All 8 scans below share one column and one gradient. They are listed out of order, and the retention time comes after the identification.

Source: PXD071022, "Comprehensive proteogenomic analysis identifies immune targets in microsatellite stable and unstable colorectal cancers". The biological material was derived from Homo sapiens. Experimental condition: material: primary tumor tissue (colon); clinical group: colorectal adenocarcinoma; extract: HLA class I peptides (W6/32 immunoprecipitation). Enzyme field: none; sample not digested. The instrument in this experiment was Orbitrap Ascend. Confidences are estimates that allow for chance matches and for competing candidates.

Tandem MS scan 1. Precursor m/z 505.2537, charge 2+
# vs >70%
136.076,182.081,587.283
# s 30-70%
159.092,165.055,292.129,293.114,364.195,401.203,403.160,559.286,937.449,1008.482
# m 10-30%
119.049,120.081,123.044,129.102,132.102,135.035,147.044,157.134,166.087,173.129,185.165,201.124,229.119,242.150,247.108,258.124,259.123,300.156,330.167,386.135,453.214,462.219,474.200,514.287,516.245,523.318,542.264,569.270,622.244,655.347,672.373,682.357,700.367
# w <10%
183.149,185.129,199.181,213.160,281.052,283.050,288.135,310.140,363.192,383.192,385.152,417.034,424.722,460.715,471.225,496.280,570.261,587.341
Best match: WTDLALQY
Estimated probability: 99%
Peaks accounted for: y1 +Y 182.081 | y2 +Q 310.140 | b2 +WT 288.135 | b3 +D 403.160 | b4 +L 516.245 | b5 +A 587.283 | b6 +L 700.367 | y2-H2O 292.129 | y2-NH3 293.114 | b3-H2O 385.152 | b5-H2O 569.270 | b6-H2O 682.357 | a5 559.286 | a6 672.373 | int DLA 300.156 | int TDL 330.167 | int TDLA 401.203 | imm Y 136.076 | imm W 159.092
RT: 96.0 min

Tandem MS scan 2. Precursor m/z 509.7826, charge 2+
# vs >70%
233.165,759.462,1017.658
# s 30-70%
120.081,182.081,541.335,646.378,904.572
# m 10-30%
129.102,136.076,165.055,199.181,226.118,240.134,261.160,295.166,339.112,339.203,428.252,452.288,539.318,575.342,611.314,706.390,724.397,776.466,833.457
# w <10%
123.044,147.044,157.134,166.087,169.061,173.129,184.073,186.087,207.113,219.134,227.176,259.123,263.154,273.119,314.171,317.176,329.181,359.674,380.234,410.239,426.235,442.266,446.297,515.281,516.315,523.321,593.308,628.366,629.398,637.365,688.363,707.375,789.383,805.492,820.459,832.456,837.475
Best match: GQSPQLLIY
Estimated probability: 99%
Peaks accounted for: y1 +Y 182.081 | y2 +I 295.166 | b2 +GQ 186.087 | b3 +S 273.119 | b6 +PQL 611.314 | b7 +L 724.397 | b8 +I 837.475 | b2-NH3 169.061 | b6-H2O 593.308 | b7-H2O 706.390 | b7-NH3 707.375 | b8-NH3 820.459 | imm Y 136.076
RT: 91.1 min

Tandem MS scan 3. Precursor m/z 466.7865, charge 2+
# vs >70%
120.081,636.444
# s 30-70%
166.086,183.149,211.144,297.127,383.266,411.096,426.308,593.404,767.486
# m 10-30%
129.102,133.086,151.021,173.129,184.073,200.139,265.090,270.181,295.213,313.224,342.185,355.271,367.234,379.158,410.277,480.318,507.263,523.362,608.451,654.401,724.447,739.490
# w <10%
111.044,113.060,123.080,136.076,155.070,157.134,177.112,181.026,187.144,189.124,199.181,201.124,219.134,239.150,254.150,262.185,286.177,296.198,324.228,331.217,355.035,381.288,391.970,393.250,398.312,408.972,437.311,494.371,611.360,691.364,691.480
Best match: AKILPIMF
Estimated probability: 99%
Peaks accounted for: y1 +F 166.086 | y2 +M 297.127 | y4 +PI 507.263 | b2 +AK 200.139 | b3 +I 313.224 | b4 +L 426.308 | b5 +P 523.362 | b5^2 262.185 | b6 +I 636.444 | b7 +M 767.486 | b3-H2O 295.213 | b3-NH3 296.198 | a4 398.312 | a6 608.451 | a7 739.490 | int LP-CO 183.149 | int LP 211.144 | int ILP 324.228 | int PIM 342.185 | int KIL 355.271 | int ILPI 437.311 | imm F 120.081
RT: 108.9 min

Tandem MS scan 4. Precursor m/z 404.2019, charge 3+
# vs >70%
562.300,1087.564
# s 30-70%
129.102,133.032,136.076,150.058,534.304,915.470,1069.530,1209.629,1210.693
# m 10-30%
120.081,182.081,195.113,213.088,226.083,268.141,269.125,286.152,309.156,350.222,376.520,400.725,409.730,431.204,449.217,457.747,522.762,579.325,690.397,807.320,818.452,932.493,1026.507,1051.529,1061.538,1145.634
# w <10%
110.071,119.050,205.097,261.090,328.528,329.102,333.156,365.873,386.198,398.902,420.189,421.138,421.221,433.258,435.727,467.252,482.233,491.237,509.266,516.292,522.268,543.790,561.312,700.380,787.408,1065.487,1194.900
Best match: ERYLKQNEM
Estimated probability: 99%
Peaks accounted for: y1 +M 150.058 | y7^3 309.156 | b2 +ER 286.152 | b3 +Y 449.217 | b4 +L 562.300 | b5 +K 690.397 | b6 +Q 818.452 | b6^2 409.730 | b7 +N 932.493 | b8 +E 1061.538 | y2-H2O 261.090 | b2-H2O 268.141 | b2-NH3 269.125 | b3-H2O 431.204 | b6-H2O^2 400.725 | b7-NH3 915.470 | b7-H2O^2 457.747 | b8-H2O^2 522.268 | b8-NH3^2 522.762 | a3 421.221 | a4 534.304 | int RYL 433.258 | imm Y 136.076
RT: 31.6 min

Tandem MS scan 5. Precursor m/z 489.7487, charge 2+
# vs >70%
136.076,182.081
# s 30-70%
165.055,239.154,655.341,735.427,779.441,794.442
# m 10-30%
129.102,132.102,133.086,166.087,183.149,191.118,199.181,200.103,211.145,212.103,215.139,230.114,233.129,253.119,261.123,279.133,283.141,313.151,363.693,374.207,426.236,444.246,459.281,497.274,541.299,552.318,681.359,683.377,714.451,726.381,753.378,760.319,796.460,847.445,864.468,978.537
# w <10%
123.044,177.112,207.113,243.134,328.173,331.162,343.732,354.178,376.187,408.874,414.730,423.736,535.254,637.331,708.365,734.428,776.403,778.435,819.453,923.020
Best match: TQTLPNAAY
Estimated probability: 99%
Peaks accounted for: y1 +Y 182.081 | y2 +A 253.119 | y5 +PNA 535.254 | b2 +TQ 230.114 | b3 +T 331.162 | b4 +L 444.246 | b5 +P 541.299 | b6 +N 655.341 | b7 +A 726.381 | b2-H2O 212.103 | b3-H2O 313.151 | b4-H2O 426.236 | b6-H2O 637.331 | b7-H2O 708.365 | int PNA 283.141 | int PNAA 354.178 | imm Y 136.076
RT: 53.5 min

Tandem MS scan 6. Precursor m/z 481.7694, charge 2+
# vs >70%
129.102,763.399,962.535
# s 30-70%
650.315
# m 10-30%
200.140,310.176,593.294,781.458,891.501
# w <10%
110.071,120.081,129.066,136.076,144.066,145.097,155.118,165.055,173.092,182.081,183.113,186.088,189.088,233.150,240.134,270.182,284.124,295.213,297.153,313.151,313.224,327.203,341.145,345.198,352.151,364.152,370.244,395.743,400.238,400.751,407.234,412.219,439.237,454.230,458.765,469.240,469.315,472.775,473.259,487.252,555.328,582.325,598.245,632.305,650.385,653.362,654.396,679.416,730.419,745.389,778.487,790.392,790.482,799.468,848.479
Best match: AKLGPGEKY
Estimated probability: 99%
Peaks accounted for: y1 +Y 182.081 | y2 +K 310.176 | y5 +PGE 593.294 | y5^2 297.153 | y6 +G 650.315 | y7 +L 763.399 | y8 +K 891.501 | b2 +AK 200.140 | b3 +L 313.224 | b4 +G 370.244 | b7 +PGE 653.362 | b8 +K 781.458 | y6-H2O 632.305 | y7-H2O 745.389 | b2-NH3 183.113 | b3-H2O 295.213 | precursor-NH3^2 473.259 | precursor 962.535 | int PGE 284.124 | int GPGE 341.145 | int PGEK 412.219 | imm Y 136.076
Likely also present: GQVKAAVKY (2+, m/z 482.29): b2 186.088 | b6 555.328 | b7 654.396 | y6 679.416 | y7 778.487
RT: 26.2 min

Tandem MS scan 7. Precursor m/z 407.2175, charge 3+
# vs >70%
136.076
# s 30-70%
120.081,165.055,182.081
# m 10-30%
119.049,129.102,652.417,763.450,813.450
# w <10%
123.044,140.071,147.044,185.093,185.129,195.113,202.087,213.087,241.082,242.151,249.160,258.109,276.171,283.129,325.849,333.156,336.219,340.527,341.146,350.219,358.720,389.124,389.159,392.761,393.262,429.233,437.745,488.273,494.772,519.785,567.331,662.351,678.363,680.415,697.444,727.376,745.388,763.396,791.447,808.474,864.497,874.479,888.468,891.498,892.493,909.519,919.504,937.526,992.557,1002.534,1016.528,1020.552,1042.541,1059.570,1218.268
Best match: FKKYLQETY
Estimated probability: 99%
Peaks accounted for: y1 +Y 182.081 | y2 +T 283.129 | b2 +FK 276.171 | b4 +KY 567.331 | b5 +L 680.415 | b6 +Q 808.474 | b8^2 +ET 519.785 | b6-NH3 791.447 | b7-H2O 919.504 | b8-H2O 1020.552 | a5 652.417 | int LQ 242.151 | int QE 258.109 | imm F 120.081 | imm Y 136.076
RT: 49.4 min

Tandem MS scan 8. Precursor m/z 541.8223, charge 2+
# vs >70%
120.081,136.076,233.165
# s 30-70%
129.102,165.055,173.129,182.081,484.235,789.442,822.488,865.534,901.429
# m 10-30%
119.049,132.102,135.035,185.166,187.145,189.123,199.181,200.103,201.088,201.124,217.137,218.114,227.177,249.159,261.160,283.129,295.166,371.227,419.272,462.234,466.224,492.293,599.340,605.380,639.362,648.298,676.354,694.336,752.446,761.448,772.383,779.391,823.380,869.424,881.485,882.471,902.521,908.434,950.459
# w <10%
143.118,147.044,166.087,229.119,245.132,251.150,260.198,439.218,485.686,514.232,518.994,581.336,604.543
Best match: FLIQHLLQA
Estimated probability: 99%
Peaks accounted for: y2 +QA 218.114 | y5 +HLL 581.336 | y7 +IQ 822.488 | b2 +FL 261.160 | b5 +IQH 639.362 | b6 +L 752.446 | b7 +L 865.534 | y2-H2O 200.103 | y2-NH3 201.088 | a2 233.165 | int LIQH 492.293 | imm F 120.081
RT: 105.5 min